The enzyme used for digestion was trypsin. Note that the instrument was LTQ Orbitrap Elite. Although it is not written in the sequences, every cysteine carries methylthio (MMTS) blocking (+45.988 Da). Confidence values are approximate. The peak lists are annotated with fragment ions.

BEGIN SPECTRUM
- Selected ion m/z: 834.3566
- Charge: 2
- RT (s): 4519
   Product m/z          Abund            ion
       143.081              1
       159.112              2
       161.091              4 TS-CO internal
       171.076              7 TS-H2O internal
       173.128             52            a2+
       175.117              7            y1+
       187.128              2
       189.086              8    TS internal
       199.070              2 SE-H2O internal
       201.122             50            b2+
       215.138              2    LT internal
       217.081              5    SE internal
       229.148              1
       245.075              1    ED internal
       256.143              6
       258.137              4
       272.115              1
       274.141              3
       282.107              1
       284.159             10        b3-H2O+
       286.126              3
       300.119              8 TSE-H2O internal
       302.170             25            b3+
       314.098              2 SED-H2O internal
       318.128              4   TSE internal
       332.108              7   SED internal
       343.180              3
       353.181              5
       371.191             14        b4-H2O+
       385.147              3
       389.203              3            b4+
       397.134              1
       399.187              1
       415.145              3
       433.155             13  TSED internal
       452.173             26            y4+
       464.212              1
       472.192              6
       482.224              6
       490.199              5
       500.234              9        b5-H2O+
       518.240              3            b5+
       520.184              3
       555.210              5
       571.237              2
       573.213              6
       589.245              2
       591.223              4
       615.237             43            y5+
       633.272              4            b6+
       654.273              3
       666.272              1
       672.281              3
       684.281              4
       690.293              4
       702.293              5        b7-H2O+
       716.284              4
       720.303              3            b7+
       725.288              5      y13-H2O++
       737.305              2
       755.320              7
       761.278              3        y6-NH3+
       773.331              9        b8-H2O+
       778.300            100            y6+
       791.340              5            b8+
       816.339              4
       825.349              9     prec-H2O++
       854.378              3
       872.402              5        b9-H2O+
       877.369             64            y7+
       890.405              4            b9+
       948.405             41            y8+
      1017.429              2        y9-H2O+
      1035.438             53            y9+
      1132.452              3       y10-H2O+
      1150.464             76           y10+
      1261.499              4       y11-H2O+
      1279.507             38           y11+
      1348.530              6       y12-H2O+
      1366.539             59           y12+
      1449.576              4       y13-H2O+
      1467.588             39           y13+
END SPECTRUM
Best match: SLTSEDSAVYYCAGR [0.99]
Calculated mass: 1666.6967 Da
Precursor mass error: +1.2 ppm
Bond coverage: 11 of 14
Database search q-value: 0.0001
Measured neutral mass: 1666.699 Da